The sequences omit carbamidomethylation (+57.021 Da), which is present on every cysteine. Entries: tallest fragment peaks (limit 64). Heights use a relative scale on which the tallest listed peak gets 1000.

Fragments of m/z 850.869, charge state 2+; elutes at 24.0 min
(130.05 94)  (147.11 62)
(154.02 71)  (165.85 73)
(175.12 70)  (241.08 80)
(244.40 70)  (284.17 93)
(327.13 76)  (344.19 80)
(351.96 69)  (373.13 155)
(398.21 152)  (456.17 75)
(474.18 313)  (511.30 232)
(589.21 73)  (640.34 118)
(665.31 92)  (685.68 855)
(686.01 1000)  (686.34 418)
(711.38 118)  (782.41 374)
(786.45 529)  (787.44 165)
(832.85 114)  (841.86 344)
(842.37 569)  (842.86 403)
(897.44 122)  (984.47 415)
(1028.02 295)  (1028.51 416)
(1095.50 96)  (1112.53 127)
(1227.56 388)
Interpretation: (+42.01)-SENTDQSDAAELNHK, 99%
Mods: acetylation on the N-terminus
Molecular formula: C67H105N21O31
Calculated mass: 1699.7285 Da
Intensity explained: 45%
Bonds covered: 13 of 14
Species: Homo sapiens
Neutral mass: 1699.723 Da
Peak annotations:
(130.05 94) [b1]  (147.11 62) [y1]
(154.02 71) [unknown]  (165.85 73) [unknown]
(175.12 70) [unknown]  (241.08 80) [b2-18]
(244.40 70) [unknown]  (284.17 93) [y2]
(327.13 76) [unknown]  (344.19 80) [unknown]
(351.96 69) [unknown]  (373.13 155) [b3]
(398.21 152) [y3]  (456.17 75) [b4-18]
(474.18 313) [b4]  (511.30 232) [y4]
(589.21 73) [b5]  (640.34 118) [y5]
(665.31 92) [unknown]  (685.68 855) [unknown]
(686.01 1000) [unknown]  (686.34 418) [unknown]
(711.38 118) [y6]  (782.41 374) [y7]
(786.45 529) [unknown]  (787.44 165) [unknown]
(832.85 114) [unknown]  (841.86 344) [p-18^2+]
(842.37 569) [p-18^2+ isotope]  (842.86 403) [unknown]
(897.44 122) [y8]  (984.47 415) [y9]
(1028.02 295) [unknown]  (1028.51 416) [unknown]
(1095.50 96) [y10-17]  (1112.53 127) [y10]
(1227.56 388) [y11]

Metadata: Organism of origin: Homo sapiens. The sample: strain: U2OS; treatment: hydroxyurea; time: 2 h; extract: His10-SUMO-2 conjugate purification (denaturing). Acquired with HCD fragmentation.